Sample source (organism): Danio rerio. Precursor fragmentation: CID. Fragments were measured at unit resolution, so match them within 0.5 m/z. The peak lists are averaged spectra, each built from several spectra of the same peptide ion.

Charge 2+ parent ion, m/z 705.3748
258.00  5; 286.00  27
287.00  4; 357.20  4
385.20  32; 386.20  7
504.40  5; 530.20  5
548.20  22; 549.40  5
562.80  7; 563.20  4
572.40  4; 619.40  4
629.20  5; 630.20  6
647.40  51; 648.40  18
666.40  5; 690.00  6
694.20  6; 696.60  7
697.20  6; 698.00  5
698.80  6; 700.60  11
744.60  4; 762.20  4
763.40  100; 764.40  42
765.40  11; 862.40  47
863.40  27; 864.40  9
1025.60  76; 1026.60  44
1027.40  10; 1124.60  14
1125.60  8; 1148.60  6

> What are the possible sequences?
1. DGLVYVPYQISR - firm, 99%

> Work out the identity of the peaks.
258.00 [a3], 286.00 [b3], 385.20 [b4], 386.20 [b4 M+1], 530.20 [b5-H2O], 548.20 [b5], 562.80 [y9 2+], 629.20 [b6-H2O], 647.40 [b6], 648.40 [b6 M+1], 666.40 [y5], 696.60 [p-H2O 2+], 744.60 [b7], 763.40 [y6], 764.40 [y6 M+1], 862.40 [y7], 863.40 [y7 M+1], 1025.60 [y8], 1026.60 [y8 M+1], 1124.60 [y9], 1125.60 [y9 M+1], 1148.60 [b10]

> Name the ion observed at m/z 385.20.
m/z 385.20 = b4; the first 4 residues (DGLV), charge 1+.

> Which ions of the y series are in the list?
y5, y6, y7, y8 and y9.

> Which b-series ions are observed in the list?
b3, b4, b5, b6, b7 and b10.